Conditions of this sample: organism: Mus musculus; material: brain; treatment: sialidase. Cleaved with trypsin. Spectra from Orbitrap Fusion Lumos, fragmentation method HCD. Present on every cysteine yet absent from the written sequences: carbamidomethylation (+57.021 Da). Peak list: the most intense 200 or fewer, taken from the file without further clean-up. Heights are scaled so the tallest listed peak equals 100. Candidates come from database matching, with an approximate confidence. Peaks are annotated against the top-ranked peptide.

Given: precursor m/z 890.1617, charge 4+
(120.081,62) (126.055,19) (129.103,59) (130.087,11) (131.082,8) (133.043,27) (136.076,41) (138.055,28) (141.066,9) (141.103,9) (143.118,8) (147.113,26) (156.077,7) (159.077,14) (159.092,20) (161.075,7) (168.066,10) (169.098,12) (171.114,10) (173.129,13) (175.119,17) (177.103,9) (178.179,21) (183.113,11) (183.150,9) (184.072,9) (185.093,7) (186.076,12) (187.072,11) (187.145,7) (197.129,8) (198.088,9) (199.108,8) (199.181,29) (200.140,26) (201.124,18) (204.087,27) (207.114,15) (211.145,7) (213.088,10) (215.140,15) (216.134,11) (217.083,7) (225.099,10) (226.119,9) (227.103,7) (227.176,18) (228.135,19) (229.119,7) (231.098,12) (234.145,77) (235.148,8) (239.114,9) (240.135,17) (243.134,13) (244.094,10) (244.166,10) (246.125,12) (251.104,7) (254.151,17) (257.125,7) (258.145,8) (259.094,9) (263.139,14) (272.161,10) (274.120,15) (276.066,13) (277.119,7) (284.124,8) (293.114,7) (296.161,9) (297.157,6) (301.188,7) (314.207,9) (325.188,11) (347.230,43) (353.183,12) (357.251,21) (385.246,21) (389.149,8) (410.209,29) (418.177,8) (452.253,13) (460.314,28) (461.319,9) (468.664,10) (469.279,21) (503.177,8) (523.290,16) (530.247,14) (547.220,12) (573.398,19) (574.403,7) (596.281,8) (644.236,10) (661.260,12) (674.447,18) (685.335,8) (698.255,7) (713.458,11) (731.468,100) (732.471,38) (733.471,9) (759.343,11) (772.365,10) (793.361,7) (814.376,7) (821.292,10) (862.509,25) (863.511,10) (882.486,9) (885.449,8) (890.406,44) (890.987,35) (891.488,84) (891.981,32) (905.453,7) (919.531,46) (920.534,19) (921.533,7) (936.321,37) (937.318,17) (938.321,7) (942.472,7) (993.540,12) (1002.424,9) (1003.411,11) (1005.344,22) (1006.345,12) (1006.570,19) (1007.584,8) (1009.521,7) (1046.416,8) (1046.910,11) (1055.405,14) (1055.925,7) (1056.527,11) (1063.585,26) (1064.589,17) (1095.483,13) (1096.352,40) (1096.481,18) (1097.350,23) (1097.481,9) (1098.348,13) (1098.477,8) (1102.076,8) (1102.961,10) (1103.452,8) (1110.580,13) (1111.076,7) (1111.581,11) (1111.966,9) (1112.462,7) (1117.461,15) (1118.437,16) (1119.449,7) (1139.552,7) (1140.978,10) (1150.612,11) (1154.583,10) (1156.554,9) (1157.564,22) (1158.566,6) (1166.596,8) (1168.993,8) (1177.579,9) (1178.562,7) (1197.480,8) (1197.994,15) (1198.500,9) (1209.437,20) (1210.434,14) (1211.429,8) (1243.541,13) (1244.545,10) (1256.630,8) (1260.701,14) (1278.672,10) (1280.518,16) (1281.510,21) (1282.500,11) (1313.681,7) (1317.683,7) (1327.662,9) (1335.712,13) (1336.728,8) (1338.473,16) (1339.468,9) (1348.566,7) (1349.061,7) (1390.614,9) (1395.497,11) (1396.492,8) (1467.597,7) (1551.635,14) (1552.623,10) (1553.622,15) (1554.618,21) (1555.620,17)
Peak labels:
147.113: y1
234.145: y2
347.230: y3
460.314: y4
573.398: y5
674.447: y6
731.468: y7
862.509: y8
919.531: y9
1006.570: y10
1063.585: y11
1278.672: y14
1110.580: y23++
258.145: b2
418.177: b3
547.220: b4
661.260: b5
821.292: b6
936.321: b7
468.664: b7++
1096.352: b8
1209.437: b9
1338.473: b10
1395.497: b11
698.255: b11++
1111.966: b18++
1168.993: b20++
1348.566: b25++
129.103: y1-H2O
130.087: y1-NH3
216.134: y2-H2O
713.458: y7-H2O
523.290: y11-H2O++
1317.683: y15-H2O
240.135: b2-H2O
644.236: b5-NH3
1046.416: b17-H2O++
1046.910: b17-NH3++
1102.961: b18-H2O++
131.082: int. GT-CO
141.066: int. GT-H2O
143.118: int. LG-CO
159.077: int. GT
171.114: int. LG
173.129: int. SL-CO
183.113: int. SL-H2O
187.072: int. Q(+0.98)G
187.145: int. LT-CO
197.129: int. LT-H2O
199.181: int. LL-CO
201.124: int. SL
215.140: int. LT
225.099: int. HS
227.176: int. LL
228.135: int. LGG
239.114: int. TH
243.134: int. LQ(+0.98)
244.094: int. EN
254.151: int. GTL-H2O
272.161: int. GTL
276.066: int. CD
277.119: int. FQ(+0.98)
314.207: int. LIS
385.246: int. GTLL
389.149: int. DCL
120.081: imm. F
133.043: imm. C(cam)
235.148: y2 M+1
461.319: y4 M+1
574.403: y5 M+1
732.471: y7 M+1
733.471: y7 M+2
863.511: y8 M+1
920.534: y9 M+1
921.533: y9 M+2
937.318: b7 M+1
938.321: b7 M+2
1064.589: y11 M+1
1097.350: b8 M+1
1098.348: b8 M+2
1111.076: y23++ M+1
1111.581: y23++ M+2
1112.462: b18++ M+1
1210.434: b9 M+1
1211.429: b9 M+2
1339.468: b10 M+1
1349.061: b25++ M+1
1396.492: b11 M+1
Call: KECENCDCLQ(+0.98)GFQ(+0.98)LTHSLGGGTGSGMGTLLISK, favoured, 75%; KECENCDCLQ(+0.98)GFQLTHSLGGGTGSGMGTLLISK picked at isotope +1, outside chance, 20%
Deamidation and a 13C precursor both add about 1 Da.
Precursor neutral mass: 3556.618 Da